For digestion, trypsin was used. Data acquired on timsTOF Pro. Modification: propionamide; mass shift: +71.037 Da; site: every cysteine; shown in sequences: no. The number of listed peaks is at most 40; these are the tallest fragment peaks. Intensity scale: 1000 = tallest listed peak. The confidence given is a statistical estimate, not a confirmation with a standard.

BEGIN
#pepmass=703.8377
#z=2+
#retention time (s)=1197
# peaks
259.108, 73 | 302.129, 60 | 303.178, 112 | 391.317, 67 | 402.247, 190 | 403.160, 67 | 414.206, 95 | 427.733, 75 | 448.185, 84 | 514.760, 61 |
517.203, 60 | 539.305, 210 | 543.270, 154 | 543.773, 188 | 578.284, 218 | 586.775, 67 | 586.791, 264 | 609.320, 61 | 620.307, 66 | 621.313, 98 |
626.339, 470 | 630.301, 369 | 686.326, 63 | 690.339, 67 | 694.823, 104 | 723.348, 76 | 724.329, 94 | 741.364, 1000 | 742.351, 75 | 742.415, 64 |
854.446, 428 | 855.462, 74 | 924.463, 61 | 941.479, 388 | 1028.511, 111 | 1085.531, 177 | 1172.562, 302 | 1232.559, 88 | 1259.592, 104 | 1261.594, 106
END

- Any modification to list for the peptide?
  No reportable modification.

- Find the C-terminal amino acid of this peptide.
  R, arginine.

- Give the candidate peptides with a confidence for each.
  FSSGSSIDSHVQR
Match confidence: 0.99
Could also be: n/a

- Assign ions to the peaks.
  303.178 y2; 402.247 y3; 539.305 y4; 626.339 y5; 741.364 y6; 854.446 y7; 427.733 y7(2+); 941.479 y8; 1028.511 y9; 514.760 y9(2+); 1085.531 y10; 543.270 y10(2+); 1172.562 y11; 586.791 y11(2+); 1259.592 y12; 630.301 y12(2+); 1232.559 b12; 609.320 y5-NH3; 723.348 y6-H2O; 724.329 y6-NH3; 924.463 y8-NH3; 448.185 b5-H2O; 694.823 p-H2O(2+); 543.773 y10(2+) isotope

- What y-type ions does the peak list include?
  y2, y3, y4, y5, y6, y7, y8, y9, y10, y11 and y12.